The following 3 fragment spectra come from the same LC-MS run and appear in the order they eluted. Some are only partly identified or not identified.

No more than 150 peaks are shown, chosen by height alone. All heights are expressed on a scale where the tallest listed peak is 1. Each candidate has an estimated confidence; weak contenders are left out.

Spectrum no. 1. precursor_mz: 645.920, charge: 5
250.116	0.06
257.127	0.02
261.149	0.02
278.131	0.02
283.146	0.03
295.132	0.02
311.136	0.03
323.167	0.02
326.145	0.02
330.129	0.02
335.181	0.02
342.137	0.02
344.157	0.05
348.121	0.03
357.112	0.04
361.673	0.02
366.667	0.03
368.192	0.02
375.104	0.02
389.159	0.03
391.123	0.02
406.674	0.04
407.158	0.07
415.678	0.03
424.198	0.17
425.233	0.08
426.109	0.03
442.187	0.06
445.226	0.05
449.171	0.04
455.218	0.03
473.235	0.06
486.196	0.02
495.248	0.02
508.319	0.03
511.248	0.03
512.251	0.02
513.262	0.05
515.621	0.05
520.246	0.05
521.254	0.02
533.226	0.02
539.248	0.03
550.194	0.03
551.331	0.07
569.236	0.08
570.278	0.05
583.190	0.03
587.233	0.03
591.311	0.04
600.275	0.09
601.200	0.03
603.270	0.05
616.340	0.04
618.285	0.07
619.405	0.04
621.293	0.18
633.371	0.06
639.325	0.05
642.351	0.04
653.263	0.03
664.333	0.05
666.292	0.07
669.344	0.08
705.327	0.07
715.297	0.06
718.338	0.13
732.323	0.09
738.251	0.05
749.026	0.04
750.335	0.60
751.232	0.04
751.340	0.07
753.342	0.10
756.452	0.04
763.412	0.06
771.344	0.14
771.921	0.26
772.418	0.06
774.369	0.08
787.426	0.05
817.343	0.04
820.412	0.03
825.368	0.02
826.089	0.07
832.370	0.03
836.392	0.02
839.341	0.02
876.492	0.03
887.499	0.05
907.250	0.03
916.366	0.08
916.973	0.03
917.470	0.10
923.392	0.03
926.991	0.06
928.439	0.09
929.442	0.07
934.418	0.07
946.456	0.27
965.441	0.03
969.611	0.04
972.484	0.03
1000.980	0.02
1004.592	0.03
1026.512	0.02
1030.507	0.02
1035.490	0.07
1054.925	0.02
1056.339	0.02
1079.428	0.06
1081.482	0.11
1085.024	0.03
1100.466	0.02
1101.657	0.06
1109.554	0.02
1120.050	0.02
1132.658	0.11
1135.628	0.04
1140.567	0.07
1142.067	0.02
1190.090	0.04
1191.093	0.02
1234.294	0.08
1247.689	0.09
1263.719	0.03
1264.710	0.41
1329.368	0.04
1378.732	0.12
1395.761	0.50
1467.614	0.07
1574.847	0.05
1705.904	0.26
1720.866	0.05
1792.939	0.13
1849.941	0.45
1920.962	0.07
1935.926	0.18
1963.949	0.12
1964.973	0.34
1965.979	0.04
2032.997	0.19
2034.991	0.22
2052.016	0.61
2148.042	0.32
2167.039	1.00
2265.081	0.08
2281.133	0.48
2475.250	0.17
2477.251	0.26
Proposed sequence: none found
Measured neutral mass: 3224.564 Da

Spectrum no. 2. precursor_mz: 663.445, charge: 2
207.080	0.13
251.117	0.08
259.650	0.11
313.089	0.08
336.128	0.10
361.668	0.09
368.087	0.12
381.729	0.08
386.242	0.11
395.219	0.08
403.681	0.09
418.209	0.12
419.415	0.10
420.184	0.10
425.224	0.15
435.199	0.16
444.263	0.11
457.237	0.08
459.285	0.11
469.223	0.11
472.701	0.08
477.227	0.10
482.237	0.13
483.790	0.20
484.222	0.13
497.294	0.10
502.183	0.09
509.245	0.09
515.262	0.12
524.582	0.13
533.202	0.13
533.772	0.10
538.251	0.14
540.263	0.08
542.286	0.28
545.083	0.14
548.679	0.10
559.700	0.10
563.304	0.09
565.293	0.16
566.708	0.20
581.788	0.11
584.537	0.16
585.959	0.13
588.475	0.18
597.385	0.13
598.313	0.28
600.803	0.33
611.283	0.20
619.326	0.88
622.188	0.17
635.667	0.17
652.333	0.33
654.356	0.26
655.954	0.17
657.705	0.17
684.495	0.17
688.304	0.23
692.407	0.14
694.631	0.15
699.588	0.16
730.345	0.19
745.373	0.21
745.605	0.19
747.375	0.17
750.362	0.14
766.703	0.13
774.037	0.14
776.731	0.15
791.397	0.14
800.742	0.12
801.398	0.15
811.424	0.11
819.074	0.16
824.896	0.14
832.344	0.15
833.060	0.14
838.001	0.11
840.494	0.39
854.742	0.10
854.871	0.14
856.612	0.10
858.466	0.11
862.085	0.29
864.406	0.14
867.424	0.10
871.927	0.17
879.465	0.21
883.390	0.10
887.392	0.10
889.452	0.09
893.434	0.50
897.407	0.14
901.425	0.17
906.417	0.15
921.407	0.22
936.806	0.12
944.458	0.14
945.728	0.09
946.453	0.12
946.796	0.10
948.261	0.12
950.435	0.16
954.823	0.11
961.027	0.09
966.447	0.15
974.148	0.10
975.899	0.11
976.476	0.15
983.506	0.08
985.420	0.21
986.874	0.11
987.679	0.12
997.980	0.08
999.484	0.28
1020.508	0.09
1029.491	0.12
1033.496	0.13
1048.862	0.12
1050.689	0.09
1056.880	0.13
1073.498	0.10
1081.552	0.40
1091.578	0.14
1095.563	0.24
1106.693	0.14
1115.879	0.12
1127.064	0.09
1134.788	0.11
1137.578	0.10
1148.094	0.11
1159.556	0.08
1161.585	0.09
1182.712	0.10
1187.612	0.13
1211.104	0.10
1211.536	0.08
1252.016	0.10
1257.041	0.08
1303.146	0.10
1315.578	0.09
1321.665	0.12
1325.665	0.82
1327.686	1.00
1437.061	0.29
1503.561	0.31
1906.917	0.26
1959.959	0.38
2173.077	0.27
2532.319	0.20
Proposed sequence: not identified
Measured neutral mass: 1324.875 Da

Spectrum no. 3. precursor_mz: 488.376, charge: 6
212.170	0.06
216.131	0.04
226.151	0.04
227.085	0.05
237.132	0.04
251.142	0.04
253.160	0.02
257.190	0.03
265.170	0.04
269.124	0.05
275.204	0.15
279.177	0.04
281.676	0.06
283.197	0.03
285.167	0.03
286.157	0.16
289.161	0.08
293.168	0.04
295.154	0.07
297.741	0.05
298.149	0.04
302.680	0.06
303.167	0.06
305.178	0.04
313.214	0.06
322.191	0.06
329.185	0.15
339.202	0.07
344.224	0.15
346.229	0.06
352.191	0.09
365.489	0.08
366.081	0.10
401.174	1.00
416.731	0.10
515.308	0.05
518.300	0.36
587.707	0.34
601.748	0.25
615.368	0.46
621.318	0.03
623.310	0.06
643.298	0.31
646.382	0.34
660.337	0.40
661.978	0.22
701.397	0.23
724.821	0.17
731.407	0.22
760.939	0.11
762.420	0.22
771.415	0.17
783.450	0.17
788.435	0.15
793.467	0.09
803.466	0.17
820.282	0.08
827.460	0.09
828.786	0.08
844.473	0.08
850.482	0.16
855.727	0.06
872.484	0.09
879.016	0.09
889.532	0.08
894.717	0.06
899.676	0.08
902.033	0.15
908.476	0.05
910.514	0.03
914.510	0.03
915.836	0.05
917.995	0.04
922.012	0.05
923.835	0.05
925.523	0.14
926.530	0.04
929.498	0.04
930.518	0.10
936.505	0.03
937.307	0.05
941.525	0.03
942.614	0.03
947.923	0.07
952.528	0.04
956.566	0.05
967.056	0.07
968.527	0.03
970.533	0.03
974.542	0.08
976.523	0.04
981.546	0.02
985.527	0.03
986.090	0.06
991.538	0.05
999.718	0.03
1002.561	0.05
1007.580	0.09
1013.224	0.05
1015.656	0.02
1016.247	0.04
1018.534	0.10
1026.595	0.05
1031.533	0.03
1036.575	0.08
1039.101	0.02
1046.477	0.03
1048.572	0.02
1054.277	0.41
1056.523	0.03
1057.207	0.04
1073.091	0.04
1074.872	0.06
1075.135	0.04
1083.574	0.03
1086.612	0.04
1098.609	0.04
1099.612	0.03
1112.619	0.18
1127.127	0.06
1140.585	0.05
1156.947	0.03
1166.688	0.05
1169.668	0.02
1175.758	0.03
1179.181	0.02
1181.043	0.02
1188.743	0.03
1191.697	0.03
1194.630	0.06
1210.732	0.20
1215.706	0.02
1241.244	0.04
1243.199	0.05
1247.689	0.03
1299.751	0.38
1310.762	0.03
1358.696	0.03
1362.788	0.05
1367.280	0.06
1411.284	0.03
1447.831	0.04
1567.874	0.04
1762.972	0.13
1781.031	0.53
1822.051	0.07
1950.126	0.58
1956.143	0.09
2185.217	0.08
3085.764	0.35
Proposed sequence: not identified
Measured neutral mass: 2924.212 Da

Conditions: The material is from Homo sapiens. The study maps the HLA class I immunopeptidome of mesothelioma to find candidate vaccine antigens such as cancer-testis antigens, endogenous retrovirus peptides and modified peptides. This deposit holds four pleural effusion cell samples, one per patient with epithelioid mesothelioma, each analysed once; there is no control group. These peptides were analyzed without prior protease digestion. Acquisition was done on Bruker Daltonics timsTOF series.